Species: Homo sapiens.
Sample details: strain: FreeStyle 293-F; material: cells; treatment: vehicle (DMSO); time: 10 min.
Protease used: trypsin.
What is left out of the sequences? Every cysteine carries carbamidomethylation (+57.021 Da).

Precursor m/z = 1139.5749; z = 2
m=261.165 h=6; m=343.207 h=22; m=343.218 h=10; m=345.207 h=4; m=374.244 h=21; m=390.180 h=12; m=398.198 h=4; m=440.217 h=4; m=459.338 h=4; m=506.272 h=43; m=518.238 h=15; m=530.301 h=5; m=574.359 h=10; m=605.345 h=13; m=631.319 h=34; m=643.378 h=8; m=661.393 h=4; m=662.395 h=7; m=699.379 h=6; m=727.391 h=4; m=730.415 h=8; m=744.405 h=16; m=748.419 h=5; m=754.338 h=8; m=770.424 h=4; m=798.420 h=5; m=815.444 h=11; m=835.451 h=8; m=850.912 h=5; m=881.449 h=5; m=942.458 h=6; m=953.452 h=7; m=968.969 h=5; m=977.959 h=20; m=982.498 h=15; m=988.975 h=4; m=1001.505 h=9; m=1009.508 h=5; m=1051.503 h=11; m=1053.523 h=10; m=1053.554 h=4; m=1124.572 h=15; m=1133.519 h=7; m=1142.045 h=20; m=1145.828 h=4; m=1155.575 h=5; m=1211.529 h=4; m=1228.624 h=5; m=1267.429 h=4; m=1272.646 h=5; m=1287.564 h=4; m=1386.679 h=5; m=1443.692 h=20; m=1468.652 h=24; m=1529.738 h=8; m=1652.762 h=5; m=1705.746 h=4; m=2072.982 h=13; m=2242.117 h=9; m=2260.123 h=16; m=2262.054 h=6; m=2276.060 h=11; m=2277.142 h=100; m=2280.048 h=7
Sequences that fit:
#1 LFILSSSSGDFAATEFVYPAR 0.99
Mods: none; Molecular formula: C106H156N24O32; Calculated mass: 2277.1317 Da; Cleavages seen: 14 of 20; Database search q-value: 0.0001; Protein: Supervillin (SVIL, O95425); Position in protein: 2003-2023; Protein's organism: Homo sapiens; Observed mass: 2277.135 Da
Matched peaks:
y4 506.27
y3 343.21
b3 374.24
y13 1443.69
y10 1124.57
y8 982.50
y5 605.35
b5 574.36
y9 1053.52
b6-H2O 643.38
b8 835.45
b7-H2O 730.42
y7 881.45
y19²⁺ 1009.51
b7 748.42
y12 1386.68
b6 661.39